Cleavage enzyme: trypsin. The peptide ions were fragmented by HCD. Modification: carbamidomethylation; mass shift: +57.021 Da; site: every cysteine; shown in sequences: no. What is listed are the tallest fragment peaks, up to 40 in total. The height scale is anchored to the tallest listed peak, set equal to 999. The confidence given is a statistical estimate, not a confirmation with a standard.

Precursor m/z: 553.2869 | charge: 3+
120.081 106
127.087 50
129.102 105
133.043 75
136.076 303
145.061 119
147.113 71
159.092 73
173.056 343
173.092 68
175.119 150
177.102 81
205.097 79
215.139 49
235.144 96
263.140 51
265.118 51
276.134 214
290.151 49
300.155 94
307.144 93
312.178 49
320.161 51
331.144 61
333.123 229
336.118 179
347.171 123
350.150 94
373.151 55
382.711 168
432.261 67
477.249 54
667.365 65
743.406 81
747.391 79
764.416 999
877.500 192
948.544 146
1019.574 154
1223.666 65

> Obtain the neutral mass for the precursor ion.
Neutral mass = 3 × (m/z − 1.00728) = 1656.839 Da.

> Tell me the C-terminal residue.
That is arginine (R).

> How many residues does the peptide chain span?
A total of 14 residues.

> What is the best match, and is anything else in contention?
[Carbamyl]-EYVGFAALPNQLHR
Assignment confidence: 99%
Other contenders: nothing close

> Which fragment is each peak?
ion	m/z
imm F	120.081
imm Y	136.076
a1+	145.061
b1+	173.056
y1+	175.119
int GF-CO	177.102
int GF	205.097
int YV-CO	235.144
int YV	263.140
int GFA	276.134
int FAA	290.151
y2+	312.178
int YVG	320.161
b2+	336.118
int GFAA	347.171
y6++	382.711
y5+	667.365
y13++	743.406
y6-NH3+	747.391
y6+	764.416
y7+	877.500
y8+	948.544
y9+	1019.574
y11+	1223.666

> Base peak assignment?
That peak, m/z 764.416, is y6+: the last 6 residues (PNQLHR), charge 1+.